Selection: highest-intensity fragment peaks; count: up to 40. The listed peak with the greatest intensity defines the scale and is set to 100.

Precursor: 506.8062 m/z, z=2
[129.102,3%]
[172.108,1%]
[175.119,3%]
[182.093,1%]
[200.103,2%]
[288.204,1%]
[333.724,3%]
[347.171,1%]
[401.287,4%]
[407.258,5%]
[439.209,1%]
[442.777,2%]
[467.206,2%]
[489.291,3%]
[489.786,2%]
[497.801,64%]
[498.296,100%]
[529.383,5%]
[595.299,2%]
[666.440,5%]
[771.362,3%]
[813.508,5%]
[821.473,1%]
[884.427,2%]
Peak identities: 172.108: a2, 175.119: y1, 182.093: b2-18, 200.103: b2, 288.204: y2, 333.724: y5(2+), 347.171: b3, 401.287: y3, 407.258: y6(2+), 442.777: y7(2+), 467.206: b4-17, 497.801: p-18(2+), 498.296: p-17(2+), 529.383: y4, 595.299: b5-17, 666.440: y5, 813.508: y6, 821.473: b7-17
Peptide call: QAFHKLIR
How sure: 99%
Not ruled out: none found
Modifications: none | Precursor mass error: +0.1 ppm | Share of listed intensity explained: 94% | Order not fixed by the main ion series: none

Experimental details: The sample: run type: standard. Note that fragmentation was by HCD. These are synthetic peptides, not a digest.